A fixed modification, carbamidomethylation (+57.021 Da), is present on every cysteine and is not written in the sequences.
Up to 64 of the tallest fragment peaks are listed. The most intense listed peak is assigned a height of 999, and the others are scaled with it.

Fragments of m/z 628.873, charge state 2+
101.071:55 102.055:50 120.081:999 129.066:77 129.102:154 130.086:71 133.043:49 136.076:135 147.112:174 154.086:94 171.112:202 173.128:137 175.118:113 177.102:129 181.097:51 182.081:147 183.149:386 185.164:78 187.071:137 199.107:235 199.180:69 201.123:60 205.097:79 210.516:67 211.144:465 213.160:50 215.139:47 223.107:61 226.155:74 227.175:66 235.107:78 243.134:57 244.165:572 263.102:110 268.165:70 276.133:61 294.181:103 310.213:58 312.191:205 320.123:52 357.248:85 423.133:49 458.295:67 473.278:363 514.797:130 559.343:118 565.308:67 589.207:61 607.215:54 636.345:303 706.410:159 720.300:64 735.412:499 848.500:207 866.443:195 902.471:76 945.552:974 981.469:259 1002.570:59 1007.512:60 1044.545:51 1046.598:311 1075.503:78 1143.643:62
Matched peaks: [(175.118, "y1+"), (565.308, "y4+"), (636.345, "y5+"), (735.412, "y6+"), (848.500, "y7+"), (945.552, "y8+"), (473.278, "y8++"), (1046.598, "y9+"), (1143.643, "y10+"), (211.144, "b2+"), (312.191, "b3+"), (514.797, "y9-H2O++"), (294.181, "b3-H2O+"), (183.149, "a2+"), (171.112, "VA internal"), (181.097, "PT-H2O internal"), (185.164, "IV-CO internal"), (199.107, "PT internal"), (213.160, "IV internal"), (310.213, "PIV internal"), (101.071, "imm(Q)"), (136.076, "imm(Y)")]
Assignment: LPTPIVAQYVR
Posterior probability: 0.99
Chemical formula: C59H97N15O15
Calculated monoisotopic mass: 1255.7289 Da
Matched intensity: 49%
Observed mass: 1255.731 Da
Order not shown by the fragments: Q8-V10

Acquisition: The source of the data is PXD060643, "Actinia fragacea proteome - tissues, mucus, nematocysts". The sample was obtained from Actinia fragacea. Experimental condition: material: nematocysts; extract: SDT buffer protein extract, trypsin digest. Peptides were generated by digestion with trypsin. Spectra from Q Exactive HF.